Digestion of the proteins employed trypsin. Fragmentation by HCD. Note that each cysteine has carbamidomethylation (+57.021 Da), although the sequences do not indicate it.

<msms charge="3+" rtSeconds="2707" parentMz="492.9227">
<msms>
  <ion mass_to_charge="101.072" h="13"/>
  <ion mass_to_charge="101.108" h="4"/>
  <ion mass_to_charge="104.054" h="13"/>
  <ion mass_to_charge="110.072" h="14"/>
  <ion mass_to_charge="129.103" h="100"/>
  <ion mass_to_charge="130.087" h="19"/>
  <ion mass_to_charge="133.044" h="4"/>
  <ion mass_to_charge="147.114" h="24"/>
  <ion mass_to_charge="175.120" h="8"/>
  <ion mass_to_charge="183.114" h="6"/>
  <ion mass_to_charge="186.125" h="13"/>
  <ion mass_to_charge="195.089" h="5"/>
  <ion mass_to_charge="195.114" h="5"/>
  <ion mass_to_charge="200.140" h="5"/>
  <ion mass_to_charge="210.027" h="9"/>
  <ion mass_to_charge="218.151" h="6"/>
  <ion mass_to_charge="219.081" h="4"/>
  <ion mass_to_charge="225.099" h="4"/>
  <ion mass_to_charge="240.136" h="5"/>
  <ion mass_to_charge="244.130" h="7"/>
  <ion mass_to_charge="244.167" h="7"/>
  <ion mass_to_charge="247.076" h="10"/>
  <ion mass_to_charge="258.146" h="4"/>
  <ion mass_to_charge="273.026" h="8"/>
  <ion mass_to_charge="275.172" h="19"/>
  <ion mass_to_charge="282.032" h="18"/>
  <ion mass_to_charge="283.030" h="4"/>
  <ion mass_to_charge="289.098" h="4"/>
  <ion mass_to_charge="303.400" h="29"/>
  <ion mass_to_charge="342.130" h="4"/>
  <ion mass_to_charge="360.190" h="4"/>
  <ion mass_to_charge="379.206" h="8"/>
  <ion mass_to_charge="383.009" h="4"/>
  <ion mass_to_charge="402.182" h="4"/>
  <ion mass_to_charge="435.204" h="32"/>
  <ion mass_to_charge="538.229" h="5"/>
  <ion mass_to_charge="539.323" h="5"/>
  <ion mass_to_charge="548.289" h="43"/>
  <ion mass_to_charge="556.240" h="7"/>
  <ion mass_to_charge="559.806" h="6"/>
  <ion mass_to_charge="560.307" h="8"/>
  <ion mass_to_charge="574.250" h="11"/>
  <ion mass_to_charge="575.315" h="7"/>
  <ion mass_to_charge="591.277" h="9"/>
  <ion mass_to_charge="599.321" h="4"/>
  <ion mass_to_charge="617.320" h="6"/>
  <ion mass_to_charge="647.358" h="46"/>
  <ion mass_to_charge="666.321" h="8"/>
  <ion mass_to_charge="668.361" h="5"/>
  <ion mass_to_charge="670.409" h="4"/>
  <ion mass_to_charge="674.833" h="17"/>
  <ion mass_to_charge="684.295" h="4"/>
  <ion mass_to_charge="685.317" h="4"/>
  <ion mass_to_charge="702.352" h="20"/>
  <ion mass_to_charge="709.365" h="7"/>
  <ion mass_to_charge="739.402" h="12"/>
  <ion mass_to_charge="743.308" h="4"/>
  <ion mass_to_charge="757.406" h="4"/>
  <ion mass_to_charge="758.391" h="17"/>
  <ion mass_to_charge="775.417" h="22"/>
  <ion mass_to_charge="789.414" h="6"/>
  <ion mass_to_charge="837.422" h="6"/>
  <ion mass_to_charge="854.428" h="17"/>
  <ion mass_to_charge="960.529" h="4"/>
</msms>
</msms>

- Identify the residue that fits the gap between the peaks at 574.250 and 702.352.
  Here the gap is 128.102, a match for lysine (K) with its residue mass of 128.095.

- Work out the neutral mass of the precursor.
  It is 1475.746 Da, since (m/z − 1.00728) × 3 gives that value.

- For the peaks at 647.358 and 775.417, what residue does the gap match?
  For a gap of 128.059, the match is glutamine (Q), with residue mass 128.059.

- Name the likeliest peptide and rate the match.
  1) KDDGTGKQVLCGAK, very high, 99%

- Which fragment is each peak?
  101.072 (imm(Q)) | 101.108 (a1) | 129.103 (y1-H2O) | 130.087 (y1-NH3) | 133.044 (imm(C(cam))) | 147.114 (y1) | 186.125 (int(GK)) | 200.140 (y2-H2O) | 218.151 (y2) | 244.130 (b2) | 258.146 (y3-NH3) | 275.172 (y3) | 289.098 (int(CGA)) | 342.130 (b3-NH3) | 402.182 (int(LCGA)) | 435.204 (y4) | 548.289 (y5) | 556.240 (b6-H2O) | 559.806 (y11^2) | 574.250 (b6) | 617.320 (y12^2) | 647.358 (y6) | 666.321 (y13-NH3^2) | 674.833 (y13^2) | 685.317 (b7-NH3) | 702.352 (b7) | 758.391 (y7-NH3) | 775.417 (y7) | 960.529 (y9)

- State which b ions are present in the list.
  b2, b6 and b7.